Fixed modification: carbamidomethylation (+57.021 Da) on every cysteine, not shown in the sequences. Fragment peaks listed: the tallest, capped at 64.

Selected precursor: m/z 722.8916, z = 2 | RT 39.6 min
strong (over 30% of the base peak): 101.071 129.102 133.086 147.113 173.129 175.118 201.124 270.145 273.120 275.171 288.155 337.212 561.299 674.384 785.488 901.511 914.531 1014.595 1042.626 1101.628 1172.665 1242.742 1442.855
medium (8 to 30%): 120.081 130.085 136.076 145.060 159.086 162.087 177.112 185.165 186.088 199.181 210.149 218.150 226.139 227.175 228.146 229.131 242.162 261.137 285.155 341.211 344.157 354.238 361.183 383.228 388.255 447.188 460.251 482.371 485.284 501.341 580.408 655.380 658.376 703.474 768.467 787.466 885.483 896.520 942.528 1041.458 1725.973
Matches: {"SGQASLNLLTVGER": "99%"}
Modifications: none; Formula: C60H105N19O22; Monoisotopic mass: 1443.7682 Da; Bonds covered: 11 of 13; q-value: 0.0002; Protein match: U3 small nucleolar RNA-associated protein 13 C-terminal domain-containing protein (LOC112296076, A9TRZ2); Protein positions: 258-271; Residues the ladder does not order: S1-G2, G12-E13
Peak assignments: 101.071: Imm-Q, 145.060: b2, 175.118: y1, 273.120: b3, 344.157: b4, 361.183: y3, 460.251: y4, 561.299: y5, 674.384: y6, 787.466: y7, 901.511: y8, 1014.595: y9, 1101.628: y10, 1172.665: y11

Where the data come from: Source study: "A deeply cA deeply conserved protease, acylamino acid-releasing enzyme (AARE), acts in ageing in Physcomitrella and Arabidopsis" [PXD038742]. Proteolysis was carried out with trypsin. The data come from Q Exactive.